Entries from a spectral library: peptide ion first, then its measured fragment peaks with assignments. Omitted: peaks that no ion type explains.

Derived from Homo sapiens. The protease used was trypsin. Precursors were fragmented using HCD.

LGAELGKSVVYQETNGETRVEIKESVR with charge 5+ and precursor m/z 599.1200
136.076 100 immonium Y
143.118 14 a2
171.113 50 b2
175.120 10 y1
242.150 31 b3
258.109 11 internal GAE
361.218 8 y3
366.223 17 y6++
421.171 10 internal YQE
490.257 8 y4
539.957 13 y14+++
540.288 17 y14+++ 13C
582.972 29 y15+++
608.854 18 y10++
618.363 10 y5
625.655 52 y16+++
680.010 36 y17+++
680.343 65 y17+++ 13C
701.884 53 y12++
758.907 70 y13++
759.409 73 y13++ 13C
809.435 78 y14++
837.479 17 b9-H2O
842.469 12 y7-H2O
855.496 29 b9
865.441 11 y15-NH3++
865.936 15 y15-NH3++ 13C
873.953 81 y15++
929.474 17 y16-NH3++
937.982 31 y16++
954.563 30 b10
1019.514 36 y17++
Match confidence: 99%

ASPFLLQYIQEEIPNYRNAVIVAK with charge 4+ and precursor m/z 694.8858
120.081 29 immonium F
129.103 27 y1-H2O
130.087 9 y1-NH3
131.082 16 a2
136.076 68 immonium Y
147.113 20 y1
159.077 18 b2
199.181 6 internal LL-CO
200.140 10 y2-H2O
201.124 5 y2-NH3
217.134 20 internal PF-CO
218.151 31 y2
227.175 5 internal LL
238.119 6 b3-H2O
241.082 10 internal EE-H2O
242.150 23 internal LQ
245.129 32 internal PF
249.160 14 internal YI-CO
258.109 14 internal QE
259.092 9 internal EE
264.135 8 internal QY-CO
277.155 6 internal YI
292.130 9 internal QY
317.219 23 y3
332.162 5 internal SPF
355.235 6 internal LLQ
358.213 43 internal PFL
369.142 5 internal QEE-H2O
375.204 5 a4
387.152 14 internal QEE
403.199 11 b4
405.214 17 internal LQY
415.575 7 y11+++
430.303 12 y4
445.245 5 internal SPFL
498.272 7 b5-H2O
500.234 9 internal IQEE
516.285 23 b5
518.297 6 internal LLQY
599.358 42 internal PFLLQ
611.356 10 b6-H2O
614.344 6 y11-NH3++
622.860 94 y11++
629.368 21 b6
679.403 28 y12++
739.415 6 b7-H2O
743.924 39 y13++
757.425 17 b7
762.420 51 internal PFLLQY
799.438 8 y14-H2O++
808.445 75 y14++
863.472 16 y15-H2O++
863.964 49 y15-NH3++
872.474 100 y15++
903.471 6 b8-NH3
920.488 20 b8
929.016 19 y16++
929.514 27 y16++ 13C
1010.548 15 y17++
1074.582 5 y18++
1244.715 22 y11
Match confidence: 99%

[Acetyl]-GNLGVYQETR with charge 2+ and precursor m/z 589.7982
136.076 3 immonium Y
158.093 1 y1-NH3
171.115 1 internal LG
175.120 11 y1
214.084 47 b2
276.169 13 y2
292.131 2 internal YQ
299.173 25 a3
310.140 5 b3-NH3
327.168 25 b3
366.180 1 b4-H2O
367.163 10 b4-NH3
384.191 32 b4
405.212 6 y3
483.260 4 b5
516.247 1 y4-NH3
533.272 11 y4
581.283 3 precursor-NH3++
696.336 65 y5
795.405 21 y6
834.412 1 y7-H2O
835.402 4 y7-NH3
852.426 100 y7
965.507 4 y8
Match confidence: 99%

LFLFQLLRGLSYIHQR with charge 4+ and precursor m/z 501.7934
110.071 4 immonium H
120.081 86 immonium F
136.075 6 immonium Y
175.119 7 y1
220.622 7 y3++
233.164 100 a2
261.159 34 b2
266.124 1 internal HQ
276.134 7 internal FQ
277.163 4 y4++
286.150 1 y2-NH3
303.177 6 y2
358.694 2 y5++
374.241 1 b3
389.217 6 internal LFQ
402.210 4 y6++
423.210 2 y3-NH3
440.235 22 y3
452.600 1 y11+++
495.288 5 y12+++
511.333 1 internal QLLR
536.288 1 y4-NH3
544.310 15 y13+++
553.318 10 y4
556.801 1 y9-NH3++
565.314 6 y9++
582.004 7 y14+++
582.340 9 y14+++ 13C
613.341 1 y10-NH3++
621.855 17 y10++
631.359 1 b5-H2O
669.888 4 y11-NH3++
678.397 47 y11++
716.381 6 y5
733.421 6 y12-H2O++
733.915 19 y12-NH3++
742.426 82 y12++
803.411 11 y6
806.958 1 y13-H2O++
807.450 5 y13-NH3++
815.960 71 y13++
872.502 6 y14++
873.003 7 y14++ 13C
973.519 4 y8
1112.591 1 y9-NH3
Match confidence: 99%